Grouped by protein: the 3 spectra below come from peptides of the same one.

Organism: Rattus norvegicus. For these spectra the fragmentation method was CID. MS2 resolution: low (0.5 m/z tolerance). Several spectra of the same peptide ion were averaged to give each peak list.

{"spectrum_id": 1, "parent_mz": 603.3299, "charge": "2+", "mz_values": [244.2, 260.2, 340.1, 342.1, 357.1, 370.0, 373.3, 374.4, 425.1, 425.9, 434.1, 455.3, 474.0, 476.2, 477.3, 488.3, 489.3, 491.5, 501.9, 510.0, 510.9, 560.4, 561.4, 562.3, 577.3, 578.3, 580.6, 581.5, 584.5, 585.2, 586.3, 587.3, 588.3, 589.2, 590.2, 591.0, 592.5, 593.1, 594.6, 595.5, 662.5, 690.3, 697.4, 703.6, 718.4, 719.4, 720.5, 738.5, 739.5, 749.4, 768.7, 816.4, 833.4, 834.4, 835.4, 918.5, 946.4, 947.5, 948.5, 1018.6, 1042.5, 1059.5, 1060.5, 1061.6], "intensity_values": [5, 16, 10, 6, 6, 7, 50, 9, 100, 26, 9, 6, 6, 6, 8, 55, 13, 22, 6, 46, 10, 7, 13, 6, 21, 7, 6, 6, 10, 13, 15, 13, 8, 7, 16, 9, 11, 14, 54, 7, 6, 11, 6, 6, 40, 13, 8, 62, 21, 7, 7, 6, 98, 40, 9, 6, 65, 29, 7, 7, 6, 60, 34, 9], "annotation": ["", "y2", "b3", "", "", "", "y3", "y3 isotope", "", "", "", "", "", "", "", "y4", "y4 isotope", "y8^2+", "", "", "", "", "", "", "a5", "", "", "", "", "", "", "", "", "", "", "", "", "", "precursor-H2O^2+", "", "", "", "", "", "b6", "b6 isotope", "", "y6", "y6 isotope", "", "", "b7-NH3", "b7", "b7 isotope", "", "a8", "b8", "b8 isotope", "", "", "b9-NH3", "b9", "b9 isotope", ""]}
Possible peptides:
1. Q[-17.0265]LDQHLDILK	99%

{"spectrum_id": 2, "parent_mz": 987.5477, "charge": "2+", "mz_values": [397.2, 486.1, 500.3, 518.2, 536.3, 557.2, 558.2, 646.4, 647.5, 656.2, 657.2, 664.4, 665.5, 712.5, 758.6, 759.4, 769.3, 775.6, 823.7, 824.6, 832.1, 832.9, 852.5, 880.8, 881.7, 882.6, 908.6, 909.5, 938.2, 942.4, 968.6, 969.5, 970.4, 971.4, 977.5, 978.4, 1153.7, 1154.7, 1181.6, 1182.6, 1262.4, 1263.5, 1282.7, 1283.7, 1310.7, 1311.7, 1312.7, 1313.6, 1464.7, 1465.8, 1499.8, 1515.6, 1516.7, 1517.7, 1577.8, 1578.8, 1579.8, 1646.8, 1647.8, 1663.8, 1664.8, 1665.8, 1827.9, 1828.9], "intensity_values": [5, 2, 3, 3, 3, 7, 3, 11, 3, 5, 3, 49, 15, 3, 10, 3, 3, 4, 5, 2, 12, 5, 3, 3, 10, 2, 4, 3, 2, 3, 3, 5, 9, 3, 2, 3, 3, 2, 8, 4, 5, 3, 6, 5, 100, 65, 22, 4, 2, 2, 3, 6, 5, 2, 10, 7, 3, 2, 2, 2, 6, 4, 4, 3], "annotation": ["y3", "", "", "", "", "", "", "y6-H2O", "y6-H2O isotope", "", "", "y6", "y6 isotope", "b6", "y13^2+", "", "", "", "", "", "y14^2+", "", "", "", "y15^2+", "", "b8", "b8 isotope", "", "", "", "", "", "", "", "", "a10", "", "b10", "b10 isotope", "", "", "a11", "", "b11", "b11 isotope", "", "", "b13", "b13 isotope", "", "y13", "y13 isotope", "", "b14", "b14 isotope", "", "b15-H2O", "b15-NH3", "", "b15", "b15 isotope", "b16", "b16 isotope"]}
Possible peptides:
1. VLVFPRPVC[+57.0215]LEPGLSYK	99%

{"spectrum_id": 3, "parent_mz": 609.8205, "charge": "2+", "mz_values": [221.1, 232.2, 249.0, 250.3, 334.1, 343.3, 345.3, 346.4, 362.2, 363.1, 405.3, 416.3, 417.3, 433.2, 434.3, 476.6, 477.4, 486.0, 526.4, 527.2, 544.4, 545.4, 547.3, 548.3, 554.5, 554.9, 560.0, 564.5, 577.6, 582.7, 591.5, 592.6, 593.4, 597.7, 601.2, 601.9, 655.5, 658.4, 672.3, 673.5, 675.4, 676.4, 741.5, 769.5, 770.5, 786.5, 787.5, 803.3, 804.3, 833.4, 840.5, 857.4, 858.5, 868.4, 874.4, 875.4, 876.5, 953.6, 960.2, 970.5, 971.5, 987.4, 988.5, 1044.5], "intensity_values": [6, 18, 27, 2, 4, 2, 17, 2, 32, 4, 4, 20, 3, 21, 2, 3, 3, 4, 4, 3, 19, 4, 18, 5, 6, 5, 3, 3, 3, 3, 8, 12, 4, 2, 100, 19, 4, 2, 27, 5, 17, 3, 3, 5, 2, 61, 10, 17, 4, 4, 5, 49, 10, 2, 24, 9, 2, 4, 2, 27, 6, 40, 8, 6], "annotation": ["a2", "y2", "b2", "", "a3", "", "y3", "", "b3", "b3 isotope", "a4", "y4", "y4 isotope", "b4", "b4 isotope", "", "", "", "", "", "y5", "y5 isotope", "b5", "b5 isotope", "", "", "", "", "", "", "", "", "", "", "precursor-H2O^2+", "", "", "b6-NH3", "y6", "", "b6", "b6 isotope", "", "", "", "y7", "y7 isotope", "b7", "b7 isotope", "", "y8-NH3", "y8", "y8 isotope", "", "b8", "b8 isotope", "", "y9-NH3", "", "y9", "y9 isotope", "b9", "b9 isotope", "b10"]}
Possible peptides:
1. Q[-17.0265]HLANQQALGR	99%

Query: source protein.
Laminin subunit beta-2 (Lamb2, P15800).